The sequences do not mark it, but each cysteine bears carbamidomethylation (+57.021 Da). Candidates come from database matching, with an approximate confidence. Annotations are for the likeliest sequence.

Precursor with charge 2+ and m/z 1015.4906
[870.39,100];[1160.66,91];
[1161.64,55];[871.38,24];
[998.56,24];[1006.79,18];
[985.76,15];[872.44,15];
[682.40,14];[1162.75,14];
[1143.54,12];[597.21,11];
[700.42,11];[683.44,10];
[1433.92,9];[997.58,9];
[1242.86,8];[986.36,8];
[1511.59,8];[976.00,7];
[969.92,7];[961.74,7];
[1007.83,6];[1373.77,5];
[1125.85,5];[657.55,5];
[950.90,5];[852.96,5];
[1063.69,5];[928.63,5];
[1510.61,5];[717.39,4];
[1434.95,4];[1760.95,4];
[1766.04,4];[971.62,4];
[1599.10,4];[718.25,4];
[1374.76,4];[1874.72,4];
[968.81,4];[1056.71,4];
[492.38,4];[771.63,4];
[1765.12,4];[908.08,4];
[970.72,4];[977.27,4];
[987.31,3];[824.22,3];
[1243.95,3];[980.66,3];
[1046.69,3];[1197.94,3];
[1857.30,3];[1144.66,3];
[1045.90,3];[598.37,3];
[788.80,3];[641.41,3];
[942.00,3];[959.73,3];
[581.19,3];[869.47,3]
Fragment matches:
a4	492.38
y4	597.21
y4 M+1	598.37
b5	657.55
b6-NH3	771.63
y7	870.39
y7 M+1	871.38
y8	985.76
precursor-H2O^2	1006.79
b9	1045.90
y9	1056.71
b10-NH3	1143.54
b10-NH3 M+1	1144.66
b10	1160.66
b10 M+1	1161.64
y11	1242.86
y11 M+1	1243.95
y12	1373.77
y12 M+1	1374.76
b13	1433.92
b13 M+1	1434.95
y15	1760.95
Peptide call: LRLHHMSVADSGEYVCR, 99%
Mods: only the fixed ones; Chemical formula: C85H136N28O26S2; Explained intensity: 61%; Bonds covered: 7 of 16; Residues the ladder does not order: L1-R2, L3-H5, S7-V8, S11-E13, Y14-R17

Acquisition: Origin (species): Mus musculus. The sample: strain: 4T1; material: extracellular vesicles; treatment: vehicle (cremophor); time: 72 h; medium: EV-depleted medium with 5% FBS. The peptides were measured on LTQ Orbitrap Elite. MS2 resolution: low (0.5 m/z tolerance).